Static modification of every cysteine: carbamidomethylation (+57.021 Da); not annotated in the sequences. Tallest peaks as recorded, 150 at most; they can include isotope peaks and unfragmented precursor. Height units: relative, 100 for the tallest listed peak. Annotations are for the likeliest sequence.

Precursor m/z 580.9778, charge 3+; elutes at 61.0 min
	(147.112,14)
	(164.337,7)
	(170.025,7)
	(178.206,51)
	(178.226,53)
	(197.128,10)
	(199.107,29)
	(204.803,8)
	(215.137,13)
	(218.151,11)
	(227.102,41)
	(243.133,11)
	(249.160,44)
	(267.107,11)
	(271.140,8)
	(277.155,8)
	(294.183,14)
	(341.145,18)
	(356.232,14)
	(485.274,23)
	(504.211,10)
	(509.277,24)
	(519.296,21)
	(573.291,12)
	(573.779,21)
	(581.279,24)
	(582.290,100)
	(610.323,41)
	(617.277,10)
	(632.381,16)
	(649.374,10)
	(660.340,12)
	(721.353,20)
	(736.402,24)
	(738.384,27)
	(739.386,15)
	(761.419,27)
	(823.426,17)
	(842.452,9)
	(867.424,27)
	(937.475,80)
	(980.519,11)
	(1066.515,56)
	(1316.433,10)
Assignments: y1 147.112 | y2 218.151 | y4 509.277 | y5 610.323 | y6 738.384 | y7 867.424 | y8 980.519 | b2 277.155 | b3 519.296 | b4 632.381 | b5 761.419 | y6-NH3 721.353 | a2 249.160 | internal K[GG]LE 485.274 | y6 isotope 739.386
Candidates:
  LYK[GG]LELEQTYQAK, high
Calculated mass: 1739.9094 Da
Precursor error: +1.2 ppm
Share of listed intensity explained: 32%
Bond coverage: 10 of 12
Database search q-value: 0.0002
Species: Homo sapiens
Observed mass: 1739.912 Da
Order taken from the database: L1-Y2, Y10-Q11

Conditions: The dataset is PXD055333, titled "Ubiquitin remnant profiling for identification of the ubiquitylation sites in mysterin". Taxonomy: Homo sapiens. Sample details: strain: HEK293T; material: cells; genotype: mysterin RING finger mutant (H4014N) overexpression; extract: K-ε-GG ubiquitin remnant peptide enrichment. Digestion enzyme: trypsin. These are HCD spectra acquired on Orbitrap Fusion Lumos.